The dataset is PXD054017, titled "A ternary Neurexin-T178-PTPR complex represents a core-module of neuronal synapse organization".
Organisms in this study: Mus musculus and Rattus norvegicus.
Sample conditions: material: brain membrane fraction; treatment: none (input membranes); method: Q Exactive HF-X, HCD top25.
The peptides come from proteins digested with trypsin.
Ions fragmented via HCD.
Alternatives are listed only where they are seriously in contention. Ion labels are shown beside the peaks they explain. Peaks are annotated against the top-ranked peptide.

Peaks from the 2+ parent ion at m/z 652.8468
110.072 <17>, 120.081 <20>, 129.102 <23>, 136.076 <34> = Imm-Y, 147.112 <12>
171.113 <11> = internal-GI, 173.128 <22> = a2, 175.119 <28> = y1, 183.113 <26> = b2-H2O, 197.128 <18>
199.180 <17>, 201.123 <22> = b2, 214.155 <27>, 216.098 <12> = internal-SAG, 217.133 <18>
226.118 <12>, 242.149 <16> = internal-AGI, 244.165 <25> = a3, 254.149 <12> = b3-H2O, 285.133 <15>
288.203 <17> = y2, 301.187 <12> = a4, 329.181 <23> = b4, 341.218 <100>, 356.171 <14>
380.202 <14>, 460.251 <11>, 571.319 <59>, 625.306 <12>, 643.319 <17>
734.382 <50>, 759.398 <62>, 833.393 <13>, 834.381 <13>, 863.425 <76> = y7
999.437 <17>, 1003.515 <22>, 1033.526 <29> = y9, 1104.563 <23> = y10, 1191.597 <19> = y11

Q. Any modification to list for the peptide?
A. None to report.

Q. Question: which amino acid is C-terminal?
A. That is arginine (R).

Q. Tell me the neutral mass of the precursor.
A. The calculation (m/z − 1.00728) × 2 returns 1303.679 Da.

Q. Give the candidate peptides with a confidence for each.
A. ISAGIEYPGEIR
Chance of being right: 99%
Probable co-eluting peptide: FHALSSPQSPFPTTPTSR (3+, m/z 653.33): b2 285.13, b3 356.17, y4 460.25, b6 643.32, y7 759.40, y9 1003.52